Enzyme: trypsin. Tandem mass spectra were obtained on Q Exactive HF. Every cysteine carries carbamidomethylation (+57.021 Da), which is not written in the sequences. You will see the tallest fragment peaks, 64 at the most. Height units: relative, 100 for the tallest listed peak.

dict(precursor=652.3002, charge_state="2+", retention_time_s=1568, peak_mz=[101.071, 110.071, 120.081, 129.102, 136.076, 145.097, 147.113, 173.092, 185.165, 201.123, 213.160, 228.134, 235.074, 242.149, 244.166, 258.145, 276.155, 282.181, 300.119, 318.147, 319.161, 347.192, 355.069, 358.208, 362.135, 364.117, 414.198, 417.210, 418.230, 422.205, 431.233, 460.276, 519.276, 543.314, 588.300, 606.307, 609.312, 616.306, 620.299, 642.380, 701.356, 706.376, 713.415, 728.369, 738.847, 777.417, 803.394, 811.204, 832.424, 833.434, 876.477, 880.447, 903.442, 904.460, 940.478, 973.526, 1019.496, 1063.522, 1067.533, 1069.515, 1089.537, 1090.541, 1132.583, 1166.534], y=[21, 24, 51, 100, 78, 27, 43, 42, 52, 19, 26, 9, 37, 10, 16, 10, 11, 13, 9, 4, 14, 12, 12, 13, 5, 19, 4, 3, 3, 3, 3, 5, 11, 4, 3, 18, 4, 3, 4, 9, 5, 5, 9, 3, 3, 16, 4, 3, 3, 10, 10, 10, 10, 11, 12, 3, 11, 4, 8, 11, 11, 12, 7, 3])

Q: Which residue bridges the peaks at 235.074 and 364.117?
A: Here the gap is 129.043, a match for glutamate (E) with its residue mass of 129.043.

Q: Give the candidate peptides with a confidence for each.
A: M[+15.9949]SEYAVM[+15.9949]LAEK (confidence 99%)

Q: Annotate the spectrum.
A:
147.113: y(1)
276.155: y(2)
347.192: y(3)
460.276: y(4)
706.376: y(6)
777.417: y(7)
940.478: y(8)
1069.515: y(9)
235.074: b(2)
364.117: b(3)
129.102: y(1)-H2O
258.145: y(2)-H2O
543.314: y(5)-CH4SO
642.380: y(6)-CH4SO
713.415: y(7)-CH4SO
876.477: y(8)-CH4SO
300.119: b(3)-CH4SO
620.299: prec-CH4SO(2+)
318.147: int(AVM[+15.9949])
431.233: int(AVM[+15.9949]L)
136.076: imm Y

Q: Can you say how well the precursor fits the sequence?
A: Against the calculated m/z of 652.2991, the error is +1.7 ppm.

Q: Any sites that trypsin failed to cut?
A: No site was missed.

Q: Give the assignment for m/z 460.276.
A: m/z 460.276: y(4), the last 4 residues (LAEK), charge 1+.

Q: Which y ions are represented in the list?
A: y1, y2, y3, y4, y6, y7, y8 and y9.